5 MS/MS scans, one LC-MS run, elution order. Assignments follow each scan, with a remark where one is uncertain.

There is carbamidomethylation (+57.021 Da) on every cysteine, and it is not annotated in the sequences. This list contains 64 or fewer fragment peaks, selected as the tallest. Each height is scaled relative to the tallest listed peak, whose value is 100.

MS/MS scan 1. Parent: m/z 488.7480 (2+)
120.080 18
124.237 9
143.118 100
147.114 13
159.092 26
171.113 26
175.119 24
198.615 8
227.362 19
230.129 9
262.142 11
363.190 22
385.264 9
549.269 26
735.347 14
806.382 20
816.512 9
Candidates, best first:
  GIAWWTDK (0.99)
Precursor error: +0.0 ppm
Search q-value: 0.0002
Source protein: Cell cycle control protein 50A (TMEM30A, Q9NV96)
Position in protein: 203-210
Precursor neutral mass: 975.481 Da
Annotation: 143.118 = a2 | 147.114 = y1 | 159.092 = imm(W) | 171.113 = b2 | 262.142 = y2 | 363.190 = y3 | 549.269 = y4 | 735.347 = y5 | 806.382 = y6

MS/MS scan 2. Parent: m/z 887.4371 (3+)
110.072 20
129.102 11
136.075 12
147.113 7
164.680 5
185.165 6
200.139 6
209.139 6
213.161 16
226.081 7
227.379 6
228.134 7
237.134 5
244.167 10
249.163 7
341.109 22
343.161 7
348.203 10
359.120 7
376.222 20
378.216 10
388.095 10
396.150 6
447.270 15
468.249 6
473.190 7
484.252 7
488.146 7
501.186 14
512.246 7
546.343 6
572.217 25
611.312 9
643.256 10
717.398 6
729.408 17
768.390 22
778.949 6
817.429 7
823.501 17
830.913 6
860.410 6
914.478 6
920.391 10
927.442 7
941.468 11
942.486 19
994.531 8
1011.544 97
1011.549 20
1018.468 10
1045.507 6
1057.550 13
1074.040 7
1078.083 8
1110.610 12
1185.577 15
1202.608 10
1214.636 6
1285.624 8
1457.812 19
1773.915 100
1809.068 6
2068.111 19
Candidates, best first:
  ENDM[Oxidation]SPSNNVVPIHVPPTTENKPK (0.90)
Precursor error: -0.6 ppm
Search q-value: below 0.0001
Source protein: Ras-related protein Rab-11A (RAB11A, P62491)
Position in protein: 186-209
Precursor neutral mass: 2659.289 Da
Annotation: 110.072 = imm(H) | 129.102 = y1-H2O | 147.113 = y1 | 226.081 = b2-H2O | 244.167 = y2 | 341.109 = b3-H2O | 348.203 = internal-PIH | 359.120 = b3 | 447.270 = internal-VPIH | 488.146 = b4-H2O | 512.246 = internal-PSNNV | 611.312 = internal-PSNNVV | 729.408 = y13(2+) | 778.949 = y14(2+) | 817.429 = y7 | 914.478 = y8 | 994.531 = y9-NH3 | 1011.549 = y9 | 1078.083 = y20(2+) | 1110.610 = y10 | 1457.812 = y13 | 2068.111 = y19

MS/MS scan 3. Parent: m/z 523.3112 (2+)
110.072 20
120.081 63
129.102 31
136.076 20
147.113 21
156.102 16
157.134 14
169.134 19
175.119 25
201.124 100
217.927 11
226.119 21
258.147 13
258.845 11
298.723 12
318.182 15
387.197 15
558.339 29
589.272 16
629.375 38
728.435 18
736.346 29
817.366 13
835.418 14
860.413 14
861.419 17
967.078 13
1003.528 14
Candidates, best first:
  LGFVAGVINR (0.90)
Precursor error: -0.2 ppm
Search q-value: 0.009
Source protein: V-type proton ATPase 116 kDa subunit a 1 (ATP6V0A1, Q93050)
Position in protein: 168-177
Precursor neutral mass: 1044.608 Da
Annotation: 120.081 = imm(F) | 175.119 = y1 | 318.182 = b3 | 558.339 = y5 | 629.375 = y6

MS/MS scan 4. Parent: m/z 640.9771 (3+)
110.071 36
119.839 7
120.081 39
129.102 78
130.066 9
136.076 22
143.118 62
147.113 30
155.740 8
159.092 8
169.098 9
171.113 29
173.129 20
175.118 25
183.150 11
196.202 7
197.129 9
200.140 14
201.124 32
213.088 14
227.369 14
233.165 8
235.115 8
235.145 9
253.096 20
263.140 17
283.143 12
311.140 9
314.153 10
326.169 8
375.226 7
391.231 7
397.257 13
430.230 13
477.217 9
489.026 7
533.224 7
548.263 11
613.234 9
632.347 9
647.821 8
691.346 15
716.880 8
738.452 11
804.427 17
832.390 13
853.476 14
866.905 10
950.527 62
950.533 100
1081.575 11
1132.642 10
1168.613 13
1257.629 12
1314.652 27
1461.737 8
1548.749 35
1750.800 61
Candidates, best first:
  AVSDSFGPGEWDDRKVR (0.90)
Precursor error: -1.6 ppm
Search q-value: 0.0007
Source protein: Protein lifeguard 3 (TMBIM1, Q969X1)
Position in protein: 79-95
Precursor neutral mass: 1919.909 Da
Annotation: 120.081 = imm(F) | 143.118 = a2 | 159.092 = imm(W) | 171.113 = b2 | 175.118 = y1 | 832.390 = y14(2+) | 866.905 = y15-H2O(2+) | 1257.629 = y10 | 1314.652 = y11 | 1461.737 = y12 | 1548.749 = y13 | 1750.800 = y15

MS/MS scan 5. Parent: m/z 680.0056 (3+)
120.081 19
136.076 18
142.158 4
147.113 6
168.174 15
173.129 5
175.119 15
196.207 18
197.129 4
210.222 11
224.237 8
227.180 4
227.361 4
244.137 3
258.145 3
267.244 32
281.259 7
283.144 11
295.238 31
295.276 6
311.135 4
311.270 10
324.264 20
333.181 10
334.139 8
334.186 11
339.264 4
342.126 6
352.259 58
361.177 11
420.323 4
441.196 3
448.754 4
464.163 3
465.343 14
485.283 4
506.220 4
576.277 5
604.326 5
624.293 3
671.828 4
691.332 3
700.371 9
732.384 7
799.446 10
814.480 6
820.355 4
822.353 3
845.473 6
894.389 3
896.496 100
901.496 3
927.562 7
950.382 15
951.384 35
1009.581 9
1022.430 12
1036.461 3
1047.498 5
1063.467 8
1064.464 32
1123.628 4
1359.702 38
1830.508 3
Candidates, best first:
  FYPEDVAEELIQDITQK (0.80)
Precursor neutral mass: 2036.995 Da
Annotation: 120.081 = imm(F) | 136.076 = imm(Y) | 147.113 = y1 | 258.145 = y2-NH3 | 283.144 = a2 | 311.135 = b2 | 604.326 = y5 | 732.384 = y6 | 822.353 = b7 | 845.473 = y7

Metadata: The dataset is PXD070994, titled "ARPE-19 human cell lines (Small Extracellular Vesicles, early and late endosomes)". Sample from Homo sapiens. The study asks how LAMP2A, whose levels decline with aging, affects endosomal maturation, the protein content of endosomes and the exosome pathway in retinal pigment epithelial cells. Wild-type and knockout ARPE-19 cells were compared by label-free proteomics of small extracellular vesicles, early endosomes and late endosomes. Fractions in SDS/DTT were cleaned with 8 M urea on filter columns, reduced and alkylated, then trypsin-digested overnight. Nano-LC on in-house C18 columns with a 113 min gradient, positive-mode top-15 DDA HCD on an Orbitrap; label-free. Sample conditions: strain: ARPE-19; material: late endosomes; genotype: wild type. The proteins were cleaved with trypsin. The instrument in this experiment was Q Exactive HF.